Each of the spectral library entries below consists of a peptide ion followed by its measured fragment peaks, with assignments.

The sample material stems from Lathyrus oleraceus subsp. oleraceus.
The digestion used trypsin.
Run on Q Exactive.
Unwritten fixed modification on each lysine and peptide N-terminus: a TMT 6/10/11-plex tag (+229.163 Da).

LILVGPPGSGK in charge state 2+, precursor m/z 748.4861
BEGIN PEAKS
1) '110.071': 89
2) '120.081': 44
3) '155.081': 71 <int GP>
4) '173.149': 70
5) '188.160': 41
6) '230.170': 985 <tag ion>
7) '248.180': 110
8) '253.248': 970
9) '255.253': 897
10) '257.259': 712
11) '259.266': 457
12) '315.259': 375 <a1+>
13) '342.270': 34
14) '343.254': 904 <b1+>
15) '351.311': 34
16) '371.298': 49
17) '376.275': 183 <y1+>
18) '414.198': 34
19) '428.343': 181 <a2+>
20) '433.297': 159 <y2+>
21) '455.358': 50
22) '456.338': 999 <b2+>
23) '520.328': 93 <y3+>
24) '541.427': 110 <a3+>
25) '569.422': 786 <b3+>
26) '577.350': 90 <y4+>
27) '614.328': 38
28) '616.335': 45
29) '640.497': 48 <a4+>
30) '668.490': 238 <b4+>
31) '673.361': 41
32) '674.404': 442 <y5+>
33) '725.512': 168 <b5+>
34) '771.456': 627 <y6+>
35) '810.466': 36 <y7-H2O+>
36) '828.477': 597 <y7+>
37) '927.545': 173 <y8+>
38) '1040.632': 114 <y9+>
39) '1268.751': 63
40) '1296.747': 37
END PEAKS
Posterior probability: 99%

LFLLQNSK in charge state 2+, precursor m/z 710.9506
BEGIN PEAKS
1) '120.081': 47 <imm F>
2) '173.150': 42
3) '175.156': 24
4) '186.153': 46
5) '188.160': 54
6) '229.166': 25
7) '230.170': 999 <tag ion>
8) '233.165': 48
9) '253.248': 915
10) '255.257': 974
11) '257.261': 884
12) '259.266': 655
13) '261.160': 56
14) '315.259': 279 <a1+>
15) '343.254': 478 <b1+>
16) '351.311': 40
17) '376.275': 137 <y1+>
18) '462.328': 120 <a2+>
19) '463.307': 146 <y2+>
20) '490.322': 570 <b2+>
21) '560.321': 26 <y3-NH3+>
22) '575.411': 92 <a3+>
23) '577.350': 190 <y3+>
24) '603.406': 420 <b3+>
25) '688.382': 91 <y4-NH3+>
26) '688.492': 42 <a4+>
27) '705.409': 160 <y4+>
28) '716.491': 176 <b4+>
29) '733.515': 43
30) '818.493': 164 <y5+>
31) '844.548': 119 <b5+>
32) '931.578': 85 <y6+>
33) '958.592': 47 <b6+>
34) '1078.646': 111 <y7+>
35) '1191.728': 36
36) '1246.741': 26
37) '1262.771': 34
38) '1263.770': 148
39) '1265.774': 59
40) '1420.892': 237 <p+>
END PEAKS
Posterior probability: 99%

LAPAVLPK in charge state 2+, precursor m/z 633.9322
BEGIN PEAKS
1) '110.072': 72
2) '120.081': 51
3) '141.102': 51
4) '169.097': 128
5) '173.150': 56
6) '175.119': 82
7) '186.153': 50
8) '188.160': 81
9) '230.170': 981 <tag ion>
10) '248.181': 41
11) '253.251': 999
12) '255.258': 959
13) '257.264': 787
14) '259.263': 698
15) '268.166': 175 <int PAV>
16) '301.207': 63
17) '315.259': 293 <a1+>
18) '339.201': 39 <int APAV>
19) '342.270': 48
20) '343.254': 577 <b1+>
21) '351.311': 54
22) '376.276': 269 <y1+>
23) '386.296': 117 <a2+>
24) '414.291': 474 <b2+>
25) '443.281': 71
26) '473.295': 50
27) '473.328': 932 <y2+>
28) '556.366': 40
29) '582.380': 168 <b4+>
30) '586.412': 169 <y3+>
31) '629.396': 46
32) '631.394': 41
33) '653.454': 75 <a5+>
34) '670.407': 100
35) '681.450': 210 <b5+>
36) '685.479': 43 <y4+>
37) '794.532': 97 <b6+>
38) '853.569': 124 <y6+>
39) '1176.846': 39
40) '1266.857': 285 <p+>
END PEAKS
Posterior probability: 99%

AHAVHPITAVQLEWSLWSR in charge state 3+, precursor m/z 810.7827
BEGIN PEAKS
1) '110.072': 588 <imm H>
2) '175.119': 130 <y1+>
3) '183.149': 267 <int PI-CO>
4) '211.144': 91 <int PI>
5) '230.170': 343 <tag ion>
6) '235.119': 65 <int HP>
7) '248.180': 99
8) '253.249': 448
9) '255.255': 341
10) '257.263': 253
11) '259.266': 177
12) '273.212': 74 <a1+>
13) '294.181': 83 <int PIT-H2O>
14) '301.207': 148 <b1+>
15) '312.192': 93 <int PIT>
16) '317.175': 129
17) '383.228': 87 <int PITA>
18) '410.273': 61 <a2+>
19) '421.745': 72 <b6++>
20) '438.265': 406 <b2+>
21) '481.308': 157 <a3+>
22) '509.303': 849 <b3+>
23) '555.326': 67 <b9-H2O++>
24) '580.376': 93 <a4+>
25) '608.371': 999 <b4+>
26) '648.343': 59 <y5+>
27) '717.435': 385 <a5+>
28) '745.434': 694 <b5+>
29) '834.426': 155 <y6+>
30) '927.575': 126
31) '963.470': 153 <y7+>
32) '1038.604': 240 <b8-H2O+>
33) '1076.551': 172 <y8+>
34) '1186.608': 61 <y9-H2O+>
35) '1187.588': 95 <y9-NH3+>
36) '1204.614': 112 <y9+>
37) '1303.681': 67 <y10+>
38) '1375.732': 76
39) '1475.766': 188 <y12+>
40) '2387.009': 72
END PEAKS
Posterior probability: 99%